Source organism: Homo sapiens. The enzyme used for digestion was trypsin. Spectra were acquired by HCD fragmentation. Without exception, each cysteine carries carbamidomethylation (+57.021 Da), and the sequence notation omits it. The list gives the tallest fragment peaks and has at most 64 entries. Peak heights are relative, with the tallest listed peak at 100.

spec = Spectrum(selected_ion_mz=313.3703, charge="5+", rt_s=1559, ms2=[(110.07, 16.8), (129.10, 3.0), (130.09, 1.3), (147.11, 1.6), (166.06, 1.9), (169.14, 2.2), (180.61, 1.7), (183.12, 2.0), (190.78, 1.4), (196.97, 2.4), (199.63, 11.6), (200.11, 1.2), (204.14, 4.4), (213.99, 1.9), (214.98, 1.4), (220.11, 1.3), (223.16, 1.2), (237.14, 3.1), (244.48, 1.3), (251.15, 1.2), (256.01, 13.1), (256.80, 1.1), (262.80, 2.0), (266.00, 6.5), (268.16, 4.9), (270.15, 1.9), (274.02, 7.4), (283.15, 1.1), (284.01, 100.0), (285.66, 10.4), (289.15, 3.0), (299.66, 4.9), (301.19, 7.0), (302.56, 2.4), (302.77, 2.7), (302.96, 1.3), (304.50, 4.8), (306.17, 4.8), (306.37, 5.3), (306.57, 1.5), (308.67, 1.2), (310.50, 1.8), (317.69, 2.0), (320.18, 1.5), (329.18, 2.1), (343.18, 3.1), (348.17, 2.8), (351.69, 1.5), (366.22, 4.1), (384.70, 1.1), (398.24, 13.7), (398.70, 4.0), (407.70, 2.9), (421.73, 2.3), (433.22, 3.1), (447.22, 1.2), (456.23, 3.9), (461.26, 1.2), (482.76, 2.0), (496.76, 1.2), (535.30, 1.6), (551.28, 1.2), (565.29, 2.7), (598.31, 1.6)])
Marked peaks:
147.11: y1 +K
204.14: y2 +G
301.19: y3 +P
398.24: y4 +P
199.63: y4^2
535.30: y5 +H
268.16: y5^2
317.69: y6^2 +V
366.22: y7^2 +P
244.48: y7^3
308.67: b5^2
129.10: y1-H2O
130.09: y1-NH3
421.73: y8-H2O^2
348.17: b3-H2O
461.26: b4-H2O
598.31: b5-H2O
299.66: b5-H2O^2
343.18: b6-H2O^2
407.70: b7-H2O^2
456.23: b8-H2O^2
110.07: H immonium
Best hit: EVHLHSEPVHPPGK
Confidence in the match: 0.99
Mods: none; Chemical formula: C70H107N21O20; Theoretical neutral mass: 1561.8001 Da; Matched intensity: 31%; Backbone bonds with an ion: 8 of 13; Protein match: Protein Largen (PRR16, Q569H4); Organism: Homo sapiens